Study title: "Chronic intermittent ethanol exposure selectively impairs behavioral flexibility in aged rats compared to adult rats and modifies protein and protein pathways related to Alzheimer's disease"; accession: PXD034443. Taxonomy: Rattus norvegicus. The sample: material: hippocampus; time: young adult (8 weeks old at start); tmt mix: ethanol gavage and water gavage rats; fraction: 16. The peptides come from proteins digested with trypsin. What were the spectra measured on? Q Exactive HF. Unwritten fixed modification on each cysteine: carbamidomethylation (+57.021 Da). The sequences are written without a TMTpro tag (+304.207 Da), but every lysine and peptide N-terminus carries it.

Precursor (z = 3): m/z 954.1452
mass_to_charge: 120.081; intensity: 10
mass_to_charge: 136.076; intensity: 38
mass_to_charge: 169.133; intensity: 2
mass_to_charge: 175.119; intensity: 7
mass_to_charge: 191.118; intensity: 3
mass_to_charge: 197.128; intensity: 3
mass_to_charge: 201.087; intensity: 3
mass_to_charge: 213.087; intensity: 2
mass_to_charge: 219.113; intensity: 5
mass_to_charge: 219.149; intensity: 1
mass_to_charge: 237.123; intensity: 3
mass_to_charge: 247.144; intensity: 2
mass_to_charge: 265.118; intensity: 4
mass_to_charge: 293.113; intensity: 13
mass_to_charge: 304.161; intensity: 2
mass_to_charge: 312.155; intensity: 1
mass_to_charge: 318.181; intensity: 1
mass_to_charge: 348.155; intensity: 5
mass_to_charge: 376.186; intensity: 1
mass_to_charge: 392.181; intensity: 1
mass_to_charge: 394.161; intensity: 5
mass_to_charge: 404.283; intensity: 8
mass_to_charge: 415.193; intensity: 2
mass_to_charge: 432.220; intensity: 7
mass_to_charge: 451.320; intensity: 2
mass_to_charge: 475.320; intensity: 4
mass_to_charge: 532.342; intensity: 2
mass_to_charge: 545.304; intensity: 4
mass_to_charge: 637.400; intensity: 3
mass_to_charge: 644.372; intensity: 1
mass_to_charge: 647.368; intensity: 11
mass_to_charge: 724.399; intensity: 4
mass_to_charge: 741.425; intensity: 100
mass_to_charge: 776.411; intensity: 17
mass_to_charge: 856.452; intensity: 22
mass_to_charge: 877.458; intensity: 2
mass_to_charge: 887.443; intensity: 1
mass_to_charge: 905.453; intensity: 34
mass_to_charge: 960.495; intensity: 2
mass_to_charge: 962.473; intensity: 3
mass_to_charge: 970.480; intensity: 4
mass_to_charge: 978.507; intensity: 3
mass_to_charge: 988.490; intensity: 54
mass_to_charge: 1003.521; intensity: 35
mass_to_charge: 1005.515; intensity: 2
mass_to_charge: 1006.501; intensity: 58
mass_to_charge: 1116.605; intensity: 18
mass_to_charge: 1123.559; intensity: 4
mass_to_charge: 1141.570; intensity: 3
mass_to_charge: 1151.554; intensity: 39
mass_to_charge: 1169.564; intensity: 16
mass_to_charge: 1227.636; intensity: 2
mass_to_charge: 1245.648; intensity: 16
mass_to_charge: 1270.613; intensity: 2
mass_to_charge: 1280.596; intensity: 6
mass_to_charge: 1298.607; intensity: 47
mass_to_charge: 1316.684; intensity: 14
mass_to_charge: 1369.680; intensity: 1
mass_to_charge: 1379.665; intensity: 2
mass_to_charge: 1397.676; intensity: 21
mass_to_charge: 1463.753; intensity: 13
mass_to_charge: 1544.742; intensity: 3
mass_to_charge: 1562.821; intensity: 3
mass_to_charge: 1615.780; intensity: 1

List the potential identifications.
* VAGDEETYEVFAELFDPVIQER	0.99

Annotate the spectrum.
120.081 -> immonium F, 136.076 -> immonium Y, 169.133 -> int PV-28, 175.119 -> y1, 191.118 -> int FA-28, 197.128 -> int PV, 201.087 -> int AE, 213.087 -> int DP, 219.113 -> int FA, 219.149 -> int VF-28, 237.123 -> int TY-28, 247.144 -> int VF, 265.118 -> int TY, 293.113 -> int YE, 304.161 -> y2, 312.155 -> int DPV, 318.181 -> int VFA, 348.155 -> int FAE, 376.186 -> int EVF, 392.181 -> int YEV, 394.161 -> int ETY, 404.283 -> b1, 415.193 -> y3-17, 432.220 -> y3, 475.320 -> b2, 532.342 -> b3, 545.304 -> y4, 644.372 -> y5, 647.368 -> b4, 724.399 -> y6-17, 741.425 -> y6, 776.411 -> b5, 856.452 -> y7, 877.458 -> a6, 887.443 -> b6-18, 905.453 -> b6, 978.507 -> a7, 988.490 -> b7-18, 1003.521 -> y8, 1006.501 -> b7, 1116.605 -> y9, 1141.570 -> a8, 1151.554 -> b8-18, 1169.564 -> b8, 1227.636 -> y10-18, 1245.648 -> y10, 1270.613 -> a9, 1280.596 -> b9-18, 1298.607 -> b9, 1316.684 -> y11, 1369.680 -> a10, 1379.665 -> b10-18, 1397.676 -> b10, 1463.753 -> y12, 1544.742 -> b11, 1562.821 -> y13, 1615.780 -> b12

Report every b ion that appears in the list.
b1, b2, b3, b4, b5, b6, b7, b8, b9, b10, b11 and b12.

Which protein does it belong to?
Creatine kinase U-type, mitochondrial (Ckmt1, P25809), residues 109 to 130.

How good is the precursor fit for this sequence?
A theoretical m/z of 954.1452 puts the error at 0.0 ppm.

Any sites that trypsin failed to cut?
Zero missed sites.